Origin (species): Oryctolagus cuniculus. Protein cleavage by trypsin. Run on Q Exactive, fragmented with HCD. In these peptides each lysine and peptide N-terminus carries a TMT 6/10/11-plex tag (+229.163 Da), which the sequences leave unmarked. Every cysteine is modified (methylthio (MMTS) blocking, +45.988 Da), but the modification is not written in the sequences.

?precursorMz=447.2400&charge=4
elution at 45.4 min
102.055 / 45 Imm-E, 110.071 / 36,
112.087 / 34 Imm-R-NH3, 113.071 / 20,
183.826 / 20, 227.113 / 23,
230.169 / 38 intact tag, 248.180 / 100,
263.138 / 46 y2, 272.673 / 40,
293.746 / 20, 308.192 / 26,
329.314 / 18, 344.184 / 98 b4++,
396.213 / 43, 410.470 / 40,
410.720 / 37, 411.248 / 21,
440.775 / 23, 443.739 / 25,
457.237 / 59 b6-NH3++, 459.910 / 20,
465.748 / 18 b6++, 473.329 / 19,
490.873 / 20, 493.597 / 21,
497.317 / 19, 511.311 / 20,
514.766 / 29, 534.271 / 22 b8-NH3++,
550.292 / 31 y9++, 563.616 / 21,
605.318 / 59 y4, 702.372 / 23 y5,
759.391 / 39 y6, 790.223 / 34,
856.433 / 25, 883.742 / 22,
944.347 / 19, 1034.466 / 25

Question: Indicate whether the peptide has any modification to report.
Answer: Negative.

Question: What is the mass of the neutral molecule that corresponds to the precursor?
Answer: That works out to 1784.931 Da: (m/z − 1.00728) × 4.

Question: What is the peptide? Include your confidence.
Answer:
1. RGEDSRPGPWRPF [very strong]

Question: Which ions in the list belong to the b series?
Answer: b4 and b6.

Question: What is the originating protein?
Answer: Eukaryotic translation initiation factor 3 subunit A (EIF3A, G1SMZ5), residues 1130 to 1142.

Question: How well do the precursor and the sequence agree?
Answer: Theoretical m/z 447.2391; mass error +2.0 ppm.